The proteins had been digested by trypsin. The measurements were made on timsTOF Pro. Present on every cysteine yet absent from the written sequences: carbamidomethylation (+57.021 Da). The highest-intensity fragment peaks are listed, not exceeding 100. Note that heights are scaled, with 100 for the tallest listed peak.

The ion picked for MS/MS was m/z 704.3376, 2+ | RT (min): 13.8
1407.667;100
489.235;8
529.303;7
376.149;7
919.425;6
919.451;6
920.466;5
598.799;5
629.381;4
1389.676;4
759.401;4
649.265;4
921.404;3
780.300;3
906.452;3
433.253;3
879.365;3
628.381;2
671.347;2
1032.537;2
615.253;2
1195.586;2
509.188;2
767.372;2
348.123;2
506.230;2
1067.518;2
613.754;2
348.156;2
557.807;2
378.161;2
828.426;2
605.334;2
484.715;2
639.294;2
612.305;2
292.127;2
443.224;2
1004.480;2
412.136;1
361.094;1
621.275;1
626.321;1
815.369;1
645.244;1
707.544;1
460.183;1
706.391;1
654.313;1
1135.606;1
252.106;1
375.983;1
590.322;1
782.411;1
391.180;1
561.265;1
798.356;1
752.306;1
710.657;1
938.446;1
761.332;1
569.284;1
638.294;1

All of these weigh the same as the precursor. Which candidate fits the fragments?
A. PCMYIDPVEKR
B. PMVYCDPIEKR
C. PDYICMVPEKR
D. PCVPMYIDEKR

C, peptide PDYICMVPEKR. b and y ions with a match: 2 for A, 0 for B, 10 for C and 0 for D.

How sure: 99%
Explained peaks: 348.156 is a3+ | 376.149 is b3+ | 489.235 is b4+ | 529.303 is y4+ | 628.381 is y5+ | 649.265 is b5+ | 752.306 is a6+ | 780.300 is b6+ | 879.365 is b7+ | 919.451 is y7+ | 1032.537 is y8+ | 1195.586 is y9+ | 1407.667 is prec+